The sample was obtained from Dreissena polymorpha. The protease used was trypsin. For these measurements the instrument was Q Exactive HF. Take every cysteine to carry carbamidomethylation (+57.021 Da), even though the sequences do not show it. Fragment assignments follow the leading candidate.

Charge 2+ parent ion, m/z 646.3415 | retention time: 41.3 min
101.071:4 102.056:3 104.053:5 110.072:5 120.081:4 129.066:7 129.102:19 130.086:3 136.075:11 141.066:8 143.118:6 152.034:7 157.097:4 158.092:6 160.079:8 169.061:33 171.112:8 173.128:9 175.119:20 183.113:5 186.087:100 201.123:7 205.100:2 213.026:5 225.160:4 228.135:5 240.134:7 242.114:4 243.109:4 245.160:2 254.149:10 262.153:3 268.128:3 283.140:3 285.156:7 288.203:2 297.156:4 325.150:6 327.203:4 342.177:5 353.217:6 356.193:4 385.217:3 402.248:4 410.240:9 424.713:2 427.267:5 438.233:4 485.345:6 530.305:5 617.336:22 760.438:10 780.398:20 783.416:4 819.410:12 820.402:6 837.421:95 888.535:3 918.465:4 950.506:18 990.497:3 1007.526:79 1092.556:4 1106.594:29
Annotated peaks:
175.119: y1
288.203: y2
402.248: y3
530.305: y4
617.336: y5
780.398: y6
837.421: y7
950.506: y8
1007.526: y9
1106.594: y10
186.087: b2
285.156: b3
342.177: b4
385.217: y3-NH3
819.410: y7-H2O
990.497: y9-NH3
169.061: b2-NH3
268.128: b3-NH3
325.150: b4-NH3
438.233: b5-NH3
158.092: a2
129.102: int(VG-CO)
143.118: int(GL-CO)
157.097: int(VG)
171.112: int(GL)
228.135: int(QV)
243.109: int(QN)
327.203: int(VGLG)
356.193: int(QNI)
101.071: immonium Q
136.075: immonium Y
Peptide: GQVGLGYSQNIR
Match confidence: very high
Elemental formula: C55H90N18O18
Calculated mass: 1290.6680 Da
Precursor error: +0.3 ppm
Matched intensity: 76%
Cleavages seen: 10 of 11
Organism: Dreissena polymorpha
Observed mass: 1290.668 Da
Order not fixed by the main ion series: G1-Q2